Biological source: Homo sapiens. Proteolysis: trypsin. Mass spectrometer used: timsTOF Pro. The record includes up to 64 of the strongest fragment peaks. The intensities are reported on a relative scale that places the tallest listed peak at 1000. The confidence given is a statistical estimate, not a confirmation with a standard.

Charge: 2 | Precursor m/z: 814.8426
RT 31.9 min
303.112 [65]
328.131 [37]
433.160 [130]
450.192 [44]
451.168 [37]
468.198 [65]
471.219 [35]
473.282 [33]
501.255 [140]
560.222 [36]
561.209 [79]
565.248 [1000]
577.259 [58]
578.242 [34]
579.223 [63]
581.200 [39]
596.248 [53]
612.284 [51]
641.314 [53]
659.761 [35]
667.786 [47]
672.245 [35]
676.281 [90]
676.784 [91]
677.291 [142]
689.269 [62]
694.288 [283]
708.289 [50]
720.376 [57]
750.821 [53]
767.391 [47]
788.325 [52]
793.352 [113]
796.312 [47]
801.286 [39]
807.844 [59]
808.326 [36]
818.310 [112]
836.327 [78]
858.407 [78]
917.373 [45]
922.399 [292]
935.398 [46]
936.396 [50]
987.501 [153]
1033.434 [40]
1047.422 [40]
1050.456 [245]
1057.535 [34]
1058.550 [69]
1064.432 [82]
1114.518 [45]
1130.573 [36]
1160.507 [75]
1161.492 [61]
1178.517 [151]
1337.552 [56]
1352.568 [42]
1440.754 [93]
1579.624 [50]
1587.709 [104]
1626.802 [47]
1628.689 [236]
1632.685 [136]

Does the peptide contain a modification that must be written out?
Modified: yes (propionamide on C3, oxidation on M10 and propionamide on C11).

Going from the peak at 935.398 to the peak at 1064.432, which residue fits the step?
Spacing 129.034 -> glutamate (E), residue mass 129.043.

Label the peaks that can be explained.
303.112 is internal C[Propionamide]Q; 433.160 is b3-H2O+; 451.168 is b3+; 468.198 is y3+; 561.209 is b4-H2O+; 565.248 is y4+; 578.242 is internal FC[Propionamide]QQ; 579.223 is b4+; 667.786 is y10-H2O++; 676.281 is y5-H2O+; 676.784 is y10++; 677.291 is y10++ iso1; 689.269 is b5-H2O+; 694.288 is y5+; 793.352 is y6+; 808.326 is a6+; 818.310 is b6-H2O+; 836.327 is b6+; 858.407 is y7-CH4SO+; 917.373 is b7-H2O+; 922.399 is y7+; 935.398 is b7+; 936.396 is b7+ iso1; 1033.434 is y8-NH3+; 1047.422 is b8-NH3+; 1050.456 is y8+; 1064.432 is b8+; 1114.518 is y9-CH4SO+; 1160.507 is y9-H2O+; 1161.492 is b9+; 1178.517 is y9+; 1352.568 is y10+

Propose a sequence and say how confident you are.
EFC[Propionamide]QQEVEPM[Oxidation]C[Propionamide]K (confidence 0.99)